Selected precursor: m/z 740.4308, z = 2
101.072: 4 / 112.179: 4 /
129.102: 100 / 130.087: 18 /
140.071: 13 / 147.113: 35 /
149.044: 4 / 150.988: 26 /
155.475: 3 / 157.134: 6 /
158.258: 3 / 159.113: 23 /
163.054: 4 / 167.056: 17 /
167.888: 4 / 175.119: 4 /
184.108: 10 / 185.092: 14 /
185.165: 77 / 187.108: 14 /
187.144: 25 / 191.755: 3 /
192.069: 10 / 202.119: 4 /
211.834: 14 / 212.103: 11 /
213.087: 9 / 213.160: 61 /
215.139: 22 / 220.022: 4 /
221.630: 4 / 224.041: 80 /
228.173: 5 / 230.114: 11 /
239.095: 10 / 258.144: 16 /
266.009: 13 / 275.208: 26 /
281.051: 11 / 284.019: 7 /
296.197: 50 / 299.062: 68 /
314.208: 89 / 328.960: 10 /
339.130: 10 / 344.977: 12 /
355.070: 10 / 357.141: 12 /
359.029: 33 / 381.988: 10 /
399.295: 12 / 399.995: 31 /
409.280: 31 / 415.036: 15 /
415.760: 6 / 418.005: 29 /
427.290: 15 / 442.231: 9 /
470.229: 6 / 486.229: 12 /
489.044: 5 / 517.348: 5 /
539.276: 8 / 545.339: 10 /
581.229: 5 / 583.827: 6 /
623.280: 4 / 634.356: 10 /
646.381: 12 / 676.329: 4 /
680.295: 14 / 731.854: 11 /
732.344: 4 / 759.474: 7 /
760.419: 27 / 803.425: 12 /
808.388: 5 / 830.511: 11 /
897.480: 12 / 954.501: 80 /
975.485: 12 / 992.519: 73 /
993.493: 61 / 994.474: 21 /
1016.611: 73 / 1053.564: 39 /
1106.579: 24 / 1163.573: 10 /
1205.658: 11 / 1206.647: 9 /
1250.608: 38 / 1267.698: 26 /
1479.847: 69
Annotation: 129.10 = y1-18 | 314.21 = b3 | 954.50 = y9 | 185.17 = a2 | 1479.85 = parent | 213.16 = b2 | 296.20 = b3-18 | 1053.56 = y10 | 147.11 = y1 | 409.28 = b4-18 | 760.42 = y7 | 275.21 = y2 | 1267.70 = y12 | 1106.58 = b11 | 130.09 = y1-17 | 427.29 = b4 | 399.30 = a4 | 897.48 = y8 | 1205.66 = b12 | 634.36 = y12(2+) | 583.83 = y11(2+)
Proposed peptide: LVTIVGHGAEEVKK
Confidence: 0.99
Modifications: none; Molecular formula: C66H114N18O20; Monoisotopic mass: 1478.8457 Da; Precursor error: +0.9 ppm; Share of listed intensity explained: 43%; Bond coverage: 9 of 13; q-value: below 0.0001; Protein match: Bifunctional protein GlmU (glmU, P14192); Protein's organism: Bacillus subtilis

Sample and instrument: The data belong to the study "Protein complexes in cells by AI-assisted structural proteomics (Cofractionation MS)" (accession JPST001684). This sample is of Bacillus subtilis subsp. subtilis str. 168 origin. Sample details: strain: 168. The protease here was trypsin. Instrument: Q Exactive.